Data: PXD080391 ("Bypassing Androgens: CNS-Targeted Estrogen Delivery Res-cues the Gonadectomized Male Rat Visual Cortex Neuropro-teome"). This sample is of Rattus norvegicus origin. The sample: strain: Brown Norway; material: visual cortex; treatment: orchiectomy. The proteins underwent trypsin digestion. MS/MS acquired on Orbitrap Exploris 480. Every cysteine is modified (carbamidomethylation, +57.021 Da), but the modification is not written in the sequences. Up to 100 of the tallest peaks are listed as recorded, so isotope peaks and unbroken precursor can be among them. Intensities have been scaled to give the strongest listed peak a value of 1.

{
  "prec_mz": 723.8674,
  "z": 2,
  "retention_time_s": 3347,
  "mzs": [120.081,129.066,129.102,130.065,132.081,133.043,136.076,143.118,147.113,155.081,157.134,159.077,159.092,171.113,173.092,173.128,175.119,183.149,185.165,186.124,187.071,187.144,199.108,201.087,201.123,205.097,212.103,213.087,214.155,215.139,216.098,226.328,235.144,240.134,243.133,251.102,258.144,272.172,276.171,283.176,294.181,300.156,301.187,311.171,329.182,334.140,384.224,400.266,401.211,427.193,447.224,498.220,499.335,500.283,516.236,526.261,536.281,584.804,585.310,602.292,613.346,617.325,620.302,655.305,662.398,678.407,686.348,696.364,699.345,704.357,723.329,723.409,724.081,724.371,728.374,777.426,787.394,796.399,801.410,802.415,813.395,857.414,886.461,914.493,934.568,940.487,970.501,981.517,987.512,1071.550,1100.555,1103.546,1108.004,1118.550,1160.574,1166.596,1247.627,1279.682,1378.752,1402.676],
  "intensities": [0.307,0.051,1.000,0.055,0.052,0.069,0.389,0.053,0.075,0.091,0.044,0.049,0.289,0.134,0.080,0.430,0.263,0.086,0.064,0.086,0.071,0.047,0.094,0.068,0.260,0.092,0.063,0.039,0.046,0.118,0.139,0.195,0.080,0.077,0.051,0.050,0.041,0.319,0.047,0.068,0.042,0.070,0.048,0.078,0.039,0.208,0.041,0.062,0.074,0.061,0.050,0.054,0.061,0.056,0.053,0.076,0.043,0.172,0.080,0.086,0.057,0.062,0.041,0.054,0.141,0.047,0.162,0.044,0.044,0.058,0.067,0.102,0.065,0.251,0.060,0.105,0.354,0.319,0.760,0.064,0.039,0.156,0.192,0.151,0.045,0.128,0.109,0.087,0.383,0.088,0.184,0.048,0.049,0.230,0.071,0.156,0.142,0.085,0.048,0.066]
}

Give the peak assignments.
y(1) 175.119
b(3) 216.098
internal VTG-H2O 240.134
internal VTG 258.144
y(2) 272.172
a(4) 301.187
b(4)-H2O 311.171
b(4) 329.182
y(3) 401.211
internal TLMT 447.224
y(4) 500.283
y(6) 686.348
y(7) 787.394
y(8) 886.461
y(9) 987.512
y(10) 1118.550

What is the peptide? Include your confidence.
GGTLMTVTGEVEPR, probability 99%
Likely interfering peptide: EAQKYPNAELAWCQEEHKNQGYYDYVKPR, charge 5, m/z 723.74; its peaks: b(2) 201.087, y(3) 400.266, y(4) 499.335, b(5) 620.302, y(5) 662.398, y(6) 777.426, y(7) 940.487, y(8) 1103.546, y(9) 1160.574, y(11) 1402.676